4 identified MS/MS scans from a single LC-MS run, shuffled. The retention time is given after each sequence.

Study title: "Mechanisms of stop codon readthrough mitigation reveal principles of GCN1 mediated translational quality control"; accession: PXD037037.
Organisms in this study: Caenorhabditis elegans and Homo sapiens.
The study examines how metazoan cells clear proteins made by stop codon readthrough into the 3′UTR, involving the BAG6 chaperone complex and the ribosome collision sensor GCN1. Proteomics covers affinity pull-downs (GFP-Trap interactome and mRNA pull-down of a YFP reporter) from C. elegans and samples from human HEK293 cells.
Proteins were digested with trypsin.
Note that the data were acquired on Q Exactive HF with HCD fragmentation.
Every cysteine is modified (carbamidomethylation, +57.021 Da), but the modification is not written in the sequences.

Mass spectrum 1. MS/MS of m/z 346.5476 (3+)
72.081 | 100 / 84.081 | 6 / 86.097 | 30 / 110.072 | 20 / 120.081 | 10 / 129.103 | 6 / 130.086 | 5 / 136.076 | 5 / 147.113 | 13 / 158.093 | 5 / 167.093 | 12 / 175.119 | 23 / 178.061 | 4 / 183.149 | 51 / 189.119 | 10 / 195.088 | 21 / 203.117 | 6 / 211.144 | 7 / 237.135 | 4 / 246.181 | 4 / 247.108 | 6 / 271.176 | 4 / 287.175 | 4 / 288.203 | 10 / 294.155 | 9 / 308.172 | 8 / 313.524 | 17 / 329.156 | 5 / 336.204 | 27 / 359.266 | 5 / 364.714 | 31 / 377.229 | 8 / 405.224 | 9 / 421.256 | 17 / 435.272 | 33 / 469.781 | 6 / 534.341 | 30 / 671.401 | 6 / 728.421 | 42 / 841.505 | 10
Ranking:
  VPIGHVFLR [0.99]
Peak annotations:
Imm-V	72.081
Imm-L/I	86.097
Imm-H	110.072
Imm-F	120.081
y1-NH3	158.093
int. GH-CO	167.093
y1	175.119
int. PI-CO	183.149
int. GH	195.088
int. PI	211.144
int. HV	237.135
y2-NH3	271.176
y2	288.203
int. GHV	294.155
int. IGH	308.172
y8³⁺	313.524
y5²⁺	336.204
y6²⁺	364.714
int. PIGH	405.224
y7²⁺	421.256
y3	435.272
y8²⁺	469.781
y4	534.341
y5	671.401
y6	728.421
y7	841.505
RT (min): 80.5

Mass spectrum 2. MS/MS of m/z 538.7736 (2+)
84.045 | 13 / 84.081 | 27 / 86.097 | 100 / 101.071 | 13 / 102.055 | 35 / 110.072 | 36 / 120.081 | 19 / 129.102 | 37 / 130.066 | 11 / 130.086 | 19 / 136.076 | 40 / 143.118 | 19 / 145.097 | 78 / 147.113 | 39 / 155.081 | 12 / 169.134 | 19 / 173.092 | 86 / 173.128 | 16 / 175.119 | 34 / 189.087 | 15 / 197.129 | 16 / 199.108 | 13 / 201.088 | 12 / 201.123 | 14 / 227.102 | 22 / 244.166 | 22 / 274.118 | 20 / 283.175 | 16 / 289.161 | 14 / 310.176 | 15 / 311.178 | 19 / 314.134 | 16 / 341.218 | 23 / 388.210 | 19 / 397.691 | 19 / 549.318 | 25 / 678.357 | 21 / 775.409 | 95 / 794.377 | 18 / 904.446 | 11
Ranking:
  TAEPEFINR [0.99]
Peak annotations:
Imm-E-H2O	84.045
Imm-L/I	86.097
Imm-E	102.055
Imm-F	120.081
a2	145.097
b2-H2O	155.081
b2	173.092
y1	175.119
int. EP-CO	199.108
int. AE	201.088
int. EP	227.102
y2	289.161
y6²⁺	388.210
y4	549.318
y5	678.357
y6	775.409
y7	904.446
RT (min): 60.1

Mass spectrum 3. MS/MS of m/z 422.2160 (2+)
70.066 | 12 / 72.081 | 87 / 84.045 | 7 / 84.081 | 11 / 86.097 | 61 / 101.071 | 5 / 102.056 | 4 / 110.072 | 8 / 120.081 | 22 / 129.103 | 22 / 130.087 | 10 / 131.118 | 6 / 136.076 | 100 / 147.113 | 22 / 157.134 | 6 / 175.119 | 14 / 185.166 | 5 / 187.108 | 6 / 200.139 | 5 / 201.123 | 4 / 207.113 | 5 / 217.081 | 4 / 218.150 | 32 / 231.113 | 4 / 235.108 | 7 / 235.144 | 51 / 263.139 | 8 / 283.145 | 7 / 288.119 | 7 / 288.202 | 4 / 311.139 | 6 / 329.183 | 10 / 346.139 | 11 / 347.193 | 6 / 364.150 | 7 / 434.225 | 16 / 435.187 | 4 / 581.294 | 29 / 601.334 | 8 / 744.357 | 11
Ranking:
  VYFSEAK [0.99]
Peak annotations:
Imm-V	72.081
Imm-E-H2O	84.045
Imm-K-NH3	84.081
Imm-E	102.056
Imm-F	120.081
y1-H2O	129.103
y1-NH3	130.087
Imm-Y	136.076
y1	147.113
y2-H2O	200.139
y2-NH3	201.123
int. FS-CO	207.113
int. SE	217.081
y2	218.150
int. FS	235.108
a2	235.144
b2	263.139
int. YF-CO	283.145
int. SEA	288.119
int. YF	311.139
y3-H2O	329.183
int. FSE-H2O	346.139
y3	347.193
int. FSE	364.150
y4	434.225
int. FSEA	435.187
y5	581.294
y6	744.357
RT (min): 39.6

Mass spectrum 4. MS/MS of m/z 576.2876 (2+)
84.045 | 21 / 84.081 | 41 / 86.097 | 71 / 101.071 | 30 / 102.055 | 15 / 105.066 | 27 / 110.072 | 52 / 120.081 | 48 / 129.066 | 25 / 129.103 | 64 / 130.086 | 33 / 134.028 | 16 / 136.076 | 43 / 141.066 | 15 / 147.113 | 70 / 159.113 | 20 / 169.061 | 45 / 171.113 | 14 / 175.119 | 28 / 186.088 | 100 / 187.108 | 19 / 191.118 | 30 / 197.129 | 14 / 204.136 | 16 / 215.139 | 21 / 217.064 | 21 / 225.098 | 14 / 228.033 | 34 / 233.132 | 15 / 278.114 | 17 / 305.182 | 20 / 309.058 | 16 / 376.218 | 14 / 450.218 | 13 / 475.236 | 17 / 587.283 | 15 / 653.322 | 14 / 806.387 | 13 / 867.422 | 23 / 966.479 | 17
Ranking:
  GQVDVNYATGK [0.99]
Peak annotations:
Imm-Q-NH3	84.045
Imm-K-NH3	84.081
Imm-Q	101.071
y1-H2O	129.103
y1-NH3	130.086
Imm-Y	136.076
y1	147.113
b2-NH3	169.061
b2	186.088
y2-NH3	187.108
y2	204.136
y3	305.182
y4	376.218
y9-NH3²⁺	475.236
y6	653.322
y8	867.422
y9	966.479
RT (min): 42.4